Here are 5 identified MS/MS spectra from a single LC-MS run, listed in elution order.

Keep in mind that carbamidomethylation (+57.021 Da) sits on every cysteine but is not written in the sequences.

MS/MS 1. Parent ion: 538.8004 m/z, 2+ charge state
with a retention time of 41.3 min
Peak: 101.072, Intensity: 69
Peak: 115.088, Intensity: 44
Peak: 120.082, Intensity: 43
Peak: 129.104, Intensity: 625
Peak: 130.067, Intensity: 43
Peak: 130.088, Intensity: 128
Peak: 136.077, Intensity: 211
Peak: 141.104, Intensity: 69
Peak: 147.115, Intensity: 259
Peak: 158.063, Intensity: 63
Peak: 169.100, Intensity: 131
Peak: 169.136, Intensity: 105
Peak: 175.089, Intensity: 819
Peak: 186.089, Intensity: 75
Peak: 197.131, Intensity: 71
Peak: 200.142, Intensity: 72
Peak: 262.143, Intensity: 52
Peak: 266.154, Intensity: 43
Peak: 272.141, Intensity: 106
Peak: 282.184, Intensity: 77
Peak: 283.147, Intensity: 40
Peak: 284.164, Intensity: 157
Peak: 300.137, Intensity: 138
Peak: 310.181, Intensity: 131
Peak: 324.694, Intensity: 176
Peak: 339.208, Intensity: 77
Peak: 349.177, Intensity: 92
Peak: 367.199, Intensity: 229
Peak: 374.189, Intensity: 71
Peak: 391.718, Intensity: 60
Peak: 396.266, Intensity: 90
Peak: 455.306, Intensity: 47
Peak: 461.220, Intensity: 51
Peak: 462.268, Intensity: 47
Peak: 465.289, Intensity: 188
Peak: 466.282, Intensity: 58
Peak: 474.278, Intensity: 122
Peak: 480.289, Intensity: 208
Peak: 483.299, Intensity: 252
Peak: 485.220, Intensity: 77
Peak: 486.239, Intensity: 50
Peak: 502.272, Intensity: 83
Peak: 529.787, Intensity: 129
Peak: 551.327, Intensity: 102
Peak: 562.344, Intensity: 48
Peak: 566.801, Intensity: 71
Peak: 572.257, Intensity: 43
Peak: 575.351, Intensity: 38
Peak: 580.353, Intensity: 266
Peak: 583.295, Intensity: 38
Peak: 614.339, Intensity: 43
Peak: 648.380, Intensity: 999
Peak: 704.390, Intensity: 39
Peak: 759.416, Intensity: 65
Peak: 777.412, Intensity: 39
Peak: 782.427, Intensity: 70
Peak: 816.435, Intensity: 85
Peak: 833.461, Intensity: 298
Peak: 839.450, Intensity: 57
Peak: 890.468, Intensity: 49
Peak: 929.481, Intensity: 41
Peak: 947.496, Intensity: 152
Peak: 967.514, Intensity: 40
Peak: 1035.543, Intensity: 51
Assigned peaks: 129.104 is y1-18, 130.088 is y1-17, 147.115 is y1, 169.100 is b2-17, 262.143 is y2, 349.177 is y3, 462.268 is y4, 529.787 is p-17^2, 575.351 is y5, 614.339 is b5, 704.390 is y6, 890.468 is y7, 929.481 is b8, 947.496 is y8
Ranking: {"KGWEIISDK at M+1": 0.90}
PTMs: none; Monoisotopic mass: 1074.5710 Da; Intensity explained: 22%; Cleavages seen: 8 of 8

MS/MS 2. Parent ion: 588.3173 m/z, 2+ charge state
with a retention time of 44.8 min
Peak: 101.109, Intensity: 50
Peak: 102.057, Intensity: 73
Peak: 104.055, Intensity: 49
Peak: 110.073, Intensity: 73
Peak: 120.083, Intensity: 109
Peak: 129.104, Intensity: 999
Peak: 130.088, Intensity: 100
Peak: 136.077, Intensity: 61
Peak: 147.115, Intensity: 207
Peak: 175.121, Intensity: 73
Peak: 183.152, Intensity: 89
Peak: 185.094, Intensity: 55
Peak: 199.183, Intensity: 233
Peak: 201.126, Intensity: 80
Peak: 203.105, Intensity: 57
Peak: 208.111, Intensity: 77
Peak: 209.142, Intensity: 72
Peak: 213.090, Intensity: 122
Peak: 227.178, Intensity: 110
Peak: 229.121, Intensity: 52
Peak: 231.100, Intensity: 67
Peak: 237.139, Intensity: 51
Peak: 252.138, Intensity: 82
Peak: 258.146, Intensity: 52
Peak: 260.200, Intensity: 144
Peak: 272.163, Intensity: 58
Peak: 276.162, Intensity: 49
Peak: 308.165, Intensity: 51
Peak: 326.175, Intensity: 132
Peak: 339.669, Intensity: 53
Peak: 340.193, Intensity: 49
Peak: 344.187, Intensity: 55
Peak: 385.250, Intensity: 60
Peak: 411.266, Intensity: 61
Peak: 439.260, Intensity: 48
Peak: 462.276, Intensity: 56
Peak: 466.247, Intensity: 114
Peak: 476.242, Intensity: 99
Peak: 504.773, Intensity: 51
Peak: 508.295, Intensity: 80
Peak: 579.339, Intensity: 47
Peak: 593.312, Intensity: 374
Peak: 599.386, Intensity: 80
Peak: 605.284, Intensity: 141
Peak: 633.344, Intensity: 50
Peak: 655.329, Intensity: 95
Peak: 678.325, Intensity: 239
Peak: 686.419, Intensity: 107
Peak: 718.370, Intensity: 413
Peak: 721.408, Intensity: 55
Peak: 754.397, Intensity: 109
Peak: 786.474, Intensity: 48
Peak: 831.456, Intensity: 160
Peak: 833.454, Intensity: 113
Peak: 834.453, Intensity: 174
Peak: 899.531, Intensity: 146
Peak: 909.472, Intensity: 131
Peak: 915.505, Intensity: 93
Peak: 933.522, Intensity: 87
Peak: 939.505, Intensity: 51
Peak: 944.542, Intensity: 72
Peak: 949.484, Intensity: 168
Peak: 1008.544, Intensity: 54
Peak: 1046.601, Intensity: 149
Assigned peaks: 101.109 is Imm-K, 102.057 is a1, 129.104 is y1-18, 130.088 is y1-17, 147.115 is y1, 203.105 is a2, 213.090 is b2-18, 231.100 is b2, 258.146 is y2-18, 276.162 is y2, 326.175 is b3-18, 344.187 is b3, 439.260 is b4-18, 476.242 is y4, 605.284 is y5, 718.370 is y6, 831.456 is y7, 944.542 is y8
Ranking: {"ETLILEAEEK at M+1": 0.90}
PTMs: none; Monoisotopic mass: 1173.6129 Da; Intensity explained: 40%; Cleavages seen: 7 of 9

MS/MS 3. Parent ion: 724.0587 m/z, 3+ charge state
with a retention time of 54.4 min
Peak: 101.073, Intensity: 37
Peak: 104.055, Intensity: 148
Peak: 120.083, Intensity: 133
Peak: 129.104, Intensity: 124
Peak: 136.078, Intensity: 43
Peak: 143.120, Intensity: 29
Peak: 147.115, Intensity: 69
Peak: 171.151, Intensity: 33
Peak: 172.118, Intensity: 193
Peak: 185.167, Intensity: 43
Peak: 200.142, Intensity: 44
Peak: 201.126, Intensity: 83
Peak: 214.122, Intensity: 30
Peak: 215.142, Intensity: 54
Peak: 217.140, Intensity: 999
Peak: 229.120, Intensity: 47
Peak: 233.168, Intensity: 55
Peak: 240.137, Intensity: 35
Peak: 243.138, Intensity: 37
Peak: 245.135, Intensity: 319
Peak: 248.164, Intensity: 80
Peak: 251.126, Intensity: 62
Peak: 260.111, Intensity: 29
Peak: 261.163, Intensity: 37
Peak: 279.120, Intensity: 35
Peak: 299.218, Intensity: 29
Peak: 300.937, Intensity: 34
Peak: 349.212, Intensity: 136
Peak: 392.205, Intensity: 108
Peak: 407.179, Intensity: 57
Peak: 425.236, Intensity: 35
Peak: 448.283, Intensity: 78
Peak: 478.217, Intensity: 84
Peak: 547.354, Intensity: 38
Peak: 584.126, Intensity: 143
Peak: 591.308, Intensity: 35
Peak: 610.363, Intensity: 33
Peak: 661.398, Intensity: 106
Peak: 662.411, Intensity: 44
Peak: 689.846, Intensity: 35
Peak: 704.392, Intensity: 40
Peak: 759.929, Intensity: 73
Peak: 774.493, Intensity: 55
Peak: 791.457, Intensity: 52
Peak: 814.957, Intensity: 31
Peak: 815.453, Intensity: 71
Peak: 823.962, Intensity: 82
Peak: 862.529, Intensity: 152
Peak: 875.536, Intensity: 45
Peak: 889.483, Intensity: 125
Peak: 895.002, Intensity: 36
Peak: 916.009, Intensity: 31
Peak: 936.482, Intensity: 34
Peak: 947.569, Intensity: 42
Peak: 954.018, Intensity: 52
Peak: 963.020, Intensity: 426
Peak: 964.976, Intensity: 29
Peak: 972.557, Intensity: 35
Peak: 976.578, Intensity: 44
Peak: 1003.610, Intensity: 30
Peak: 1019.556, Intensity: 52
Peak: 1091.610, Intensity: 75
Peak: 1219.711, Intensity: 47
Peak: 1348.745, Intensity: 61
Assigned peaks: 101.073 is Imm-Q, 104.055 is Imm-M, 120.083 is Imm-F, 129.104 is y1-18, 147.115 is y1, 201.126 is internal VT, 214.122 is internal NV, 215.142 is internal TI, 217.140 is a2, 229.120 is internal VE, 233.168 is internal IF-28, 245.135 is b2, 248.164 is y2, 251.126 is internal FM-28, 260.111 is internal MQ, 261.163 is internal IF, 279.120 is internal FM, 349.212 is y3, 392.205 is b3, 407.179 is internal FMQ, 448.283 is y4, 478.217 is internal FMQA, 547.354 is y5, 610.363 is y11^2, 661.398 is y6, 759.929 is y14^2, 814.957 is y15-18^2, 815.453 is y15-17^2, 823.962 is y15^2, 875.536 is y8, 889.483 is y16^2, 954.018 is y17-18^2, 963.020 is y17^2, 976.578 is y9, 1019.556 is y18^2, 1091.610 is y10, 1219.711 is y11, 1348.745 is y12
Ranking: {"MIFMQAVEKDTTINVVTTK at M+1": 0.99}
PTMs: none; Monoisotopic mass: 2168.1221 Da; Intensity explained: 76%; Cleavages seen: 16 of 18

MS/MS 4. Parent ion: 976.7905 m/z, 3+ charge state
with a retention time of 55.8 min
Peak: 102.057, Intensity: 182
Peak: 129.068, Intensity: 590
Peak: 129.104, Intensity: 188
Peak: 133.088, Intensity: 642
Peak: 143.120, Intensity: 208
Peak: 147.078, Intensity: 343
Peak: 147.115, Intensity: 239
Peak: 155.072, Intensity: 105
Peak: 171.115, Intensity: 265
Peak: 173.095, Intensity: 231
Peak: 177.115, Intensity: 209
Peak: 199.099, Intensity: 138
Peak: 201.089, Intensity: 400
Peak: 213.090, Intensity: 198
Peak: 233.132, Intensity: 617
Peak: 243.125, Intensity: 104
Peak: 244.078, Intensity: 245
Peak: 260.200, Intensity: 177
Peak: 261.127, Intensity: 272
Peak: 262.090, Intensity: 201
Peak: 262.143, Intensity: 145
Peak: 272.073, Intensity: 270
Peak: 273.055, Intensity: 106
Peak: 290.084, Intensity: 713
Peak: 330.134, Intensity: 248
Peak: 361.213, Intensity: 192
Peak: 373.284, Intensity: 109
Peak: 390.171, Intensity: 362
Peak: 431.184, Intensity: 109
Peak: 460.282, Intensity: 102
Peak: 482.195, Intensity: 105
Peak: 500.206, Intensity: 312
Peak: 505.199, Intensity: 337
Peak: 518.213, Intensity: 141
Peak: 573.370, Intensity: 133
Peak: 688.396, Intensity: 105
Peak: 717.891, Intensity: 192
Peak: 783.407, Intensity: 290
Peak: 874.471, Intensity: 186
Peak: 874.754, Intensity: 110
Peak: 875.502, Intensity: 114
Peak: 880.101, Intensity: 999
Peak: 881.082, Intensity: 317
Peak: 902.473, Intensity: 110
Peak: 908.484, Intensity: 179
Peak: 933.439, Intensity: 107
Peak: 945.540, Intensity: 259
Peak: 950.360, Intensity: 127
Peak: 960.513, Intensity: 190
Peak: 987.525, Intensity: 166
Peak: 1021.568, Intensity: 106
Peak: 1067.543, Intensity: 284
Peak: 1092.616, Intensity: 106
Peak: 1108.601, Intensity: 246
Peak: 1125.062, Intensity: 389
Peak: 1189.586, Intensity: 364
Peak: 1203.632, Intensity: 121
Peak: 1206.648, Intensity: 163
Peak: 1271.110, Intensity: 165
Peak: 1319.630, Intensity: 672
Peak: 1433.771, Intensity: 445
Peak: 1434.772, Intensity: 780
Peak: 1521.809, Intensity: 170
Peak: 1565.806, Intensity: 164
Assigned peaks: 102.057 is a1, 129.104 is y1-18, 147.115 is y1, 260.200 is y2, 262.090 is a2, 272.073 is b2-18, 290.084 is b2, 330.134 is internal EAE, 373.284 is y3, 390.171 is internal PYE, 505.199 is internal PYED, 573.370 is y5, 880.101 is y23^3, 902.473 is y16^2, 933.439 is y24^3, 960.513 is y9, 987.525 is y18^2, 1067.543 is y19^2, 1125.062 is y20^2, 1189.586 is y21^2, 1203.632 is y11, 1271.110 is y22^2, 1319.630 is y23^2
Ranking: {"ECPYEDCGLDILQMDKGSNEAEILK at M+1": 0.99}
PTMs: only the fixed ones; Monoisotopic mass: 2926.3035 Da; Intensity explained: 41%; Cleavages seen: 14 of 24

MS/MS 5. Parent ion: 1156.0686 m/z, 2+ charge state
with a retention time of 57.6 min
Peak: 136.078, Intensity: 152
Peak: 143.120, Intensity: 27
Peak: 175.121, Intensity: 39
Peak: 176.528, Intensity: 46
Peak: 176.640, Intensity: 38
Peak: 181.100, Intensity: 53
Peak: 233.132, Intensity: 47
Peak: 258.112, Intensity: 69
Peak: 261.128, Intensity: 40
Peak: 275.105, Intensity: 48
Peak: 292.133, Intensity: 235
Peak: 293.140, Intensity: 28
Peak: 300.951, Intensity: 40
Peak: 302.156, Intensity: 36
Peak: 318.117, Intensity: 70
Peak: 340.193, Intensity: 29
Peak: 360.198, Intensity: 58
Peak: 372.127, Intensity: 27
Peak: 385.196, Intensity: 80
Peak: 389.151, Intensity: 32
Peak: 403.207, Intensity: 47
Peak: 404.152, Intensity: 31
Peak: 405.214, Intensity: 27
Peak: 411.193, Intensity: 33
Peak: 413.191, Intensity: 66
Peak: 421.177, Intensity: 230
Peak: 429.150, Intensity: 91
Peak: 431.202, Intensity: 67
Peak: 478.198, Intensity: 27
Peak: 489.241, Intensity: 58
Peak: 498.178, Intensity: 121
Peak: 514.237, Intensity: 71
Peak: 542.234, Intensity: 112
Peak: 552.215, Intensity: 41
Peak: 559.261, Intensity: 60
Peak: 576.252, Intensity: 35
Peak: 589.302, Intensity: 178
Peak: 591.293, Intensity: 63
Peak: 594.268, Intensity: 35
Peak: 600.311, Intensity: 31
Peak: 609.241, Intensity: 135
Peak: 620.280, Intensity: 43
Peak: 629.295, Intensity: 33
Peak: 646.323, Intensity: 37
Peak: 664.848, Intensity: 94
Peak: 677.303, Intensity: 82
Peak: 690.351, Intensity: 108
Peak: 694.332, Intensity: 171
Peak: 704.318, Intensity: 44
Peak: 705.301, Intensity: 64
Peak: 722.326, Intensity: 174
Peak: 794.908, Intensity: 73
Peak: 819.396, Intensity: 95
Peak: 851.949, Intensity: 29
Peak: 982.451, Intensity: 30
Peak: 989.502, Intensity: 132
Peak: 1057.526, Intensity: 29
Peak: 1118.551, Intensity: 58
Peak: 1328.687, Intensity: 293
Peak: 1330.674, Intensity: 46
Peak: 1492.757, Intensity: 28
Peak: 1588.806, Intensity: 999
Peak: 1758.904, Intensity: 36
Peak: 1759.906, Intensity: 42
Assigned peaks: 136.078 is Imm-Y, 175.121 is y1, 233.132 is internal PY-28, 258.112 is internal QE, 261.128 is internal PY, 275.105 is b2-17, 292.133 is b2, 302.156 is internal MGI, 318.117 is internal EMG, 340.193 is internal PLE, 389.151 is internal QEM, 404.152 is b3-17, 405.214 is y3, 421.177 is b3, 431.202 is internal EMGI, 552.215 is b4, 589.302 is y5, 600.311 is internal PYPLE, 609.241 is b5, 664.848 is y12^2, 690.351 is y6, 694.332 is a6, 704.318 is b6-18, 705.301 is b6-17, 722.326 is b6, 794.908 is y14^2, 819.396 is y7, 982.451 is b8, 989.502 is y9, 1118.551 is y10, 1328.687 is y12, 1588.806 is y14, 1758.904 is y16, 1759.906 is y16 isotope
Ranking: {"YQEMGIPYPLEGIETPSTER at M+1": 0.99}
PTMs: none; Monoisotopic mass: 2309.0886 Da; Intensity explained: 72%; Cleavages seen: 13 of 19

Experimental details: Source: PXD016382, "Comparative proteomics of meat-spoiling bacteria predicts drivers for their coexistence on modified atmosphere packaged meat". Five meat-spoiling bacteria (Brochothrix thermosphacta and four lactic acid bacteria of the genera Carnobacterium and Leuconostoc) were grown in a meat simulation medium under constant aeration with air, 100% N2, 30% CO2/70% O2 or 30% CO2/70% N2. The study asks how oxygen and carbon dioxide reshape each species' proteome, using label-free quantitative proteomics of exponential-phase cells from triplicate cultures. Proteins were subjected to digestion with trypsin. MS/MS on Q Exactive HF-X, fragmentation by HCD.